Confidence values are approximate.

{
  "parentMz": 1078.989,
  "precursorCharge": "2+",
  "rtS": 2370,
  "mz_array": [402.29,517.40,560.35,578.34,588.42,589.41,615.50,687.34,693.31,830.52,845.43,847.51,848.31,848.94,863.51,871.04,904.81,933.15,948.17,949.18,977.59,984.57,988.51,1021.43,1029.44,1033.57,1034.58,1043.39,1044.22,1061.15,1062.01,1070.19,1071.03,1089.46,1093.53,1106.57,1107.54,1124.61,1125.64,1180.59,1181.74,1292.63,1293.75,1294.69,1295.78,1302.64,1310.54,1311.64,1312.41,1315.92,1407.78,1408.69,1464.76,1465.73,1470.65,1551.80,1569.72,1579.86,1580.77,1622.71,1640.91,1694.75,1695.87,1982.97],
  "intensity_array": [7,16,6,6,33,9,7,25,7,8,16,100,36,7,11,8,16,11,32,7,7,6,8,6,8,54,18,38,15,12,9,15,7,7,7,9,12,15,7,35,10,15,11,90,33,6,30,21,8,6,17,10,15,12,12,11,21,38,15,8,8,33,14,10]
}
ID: DFSIDN[Deamidated]GINFWC[Carbamidomethyl]VADNIR [0.99]
Modifications: deamidation on N6 and carbamidomethylation on C12; Species: Eubacterium limosum; Precursor neutral mass: 2155.963 Da; Order not fixed by the main ion series: N16-I17
What each peak is:
| m/z | ion |
|---|---|
| 402.29 | y3+ |
| 517.40 | y4+ |
| 560.35 | b5-H2O+ |
| 578.34 | b5+ |
| 588.42 | y5+ |
| 589.41 | y5+ 13C |
| 687.34 | y6+ |
| 693.31 | b6+ |
| 830.52 | y7-NH3+ |
| 845.43 | b8-H2O+ |
| 847.51 | y7+ |
| 848.31 | y7+ 13C |
| 863.51 | b8+ |
| 904.81 | y15++ |
| 948.17 | y16++ |
| 977.59 | b9+ |
| 1021.43 | y17++ |
| 1033.57 | y8+ |
| 1034.58 | y8+ 13C |
| 1070.19 | precursor-H2O++ |
| 1106.57 | b10-H2O+ |
| 1107.54 | b10-NH3+ |
| 1124.61 | b10+ |
| 1125.64 | b10+ 13C |
| 1180.59 | y9+ |
| 1181.74 | y9+ 13C |
| 1292.63 | b11-H2O+ |
| 1293.75 | b11-H2O+ 13C |
| 1294.69 | y10+ |
| 1295.78 | y10+ 13C |
| 1310.54 | b11+ |
| 1311.64 | b11+ 13C |
| 1407.78 | y11+ |
| 1408.69 | y11+ 13C |
| 1464.76 | y12+ |
| 1465.73 | y12+ 13C |
| 1470.65 | b12+ |
| 1551.80 | b13-H2O+ |
| 1569.72 | b13+ |
| 1579.86 | y13+ |
| 1580.77 | y13+ 13C |
| 1622.71 | b14-H2O+ |
| 1640.91 | b14+ |
| 1694.75 | y14+ |
| 1695.87 | y14+ 13C |
| 1982.97 | b17+ |

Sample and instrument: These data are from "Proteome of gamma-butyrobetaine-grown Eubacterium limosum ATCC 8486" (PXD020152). Sample organism: Eubacterium limosum. Digestion enzyme: trypsin. Data acquired on Orbitrap Fusion. The fragment scans are low resolution (about ±0.5 m/z).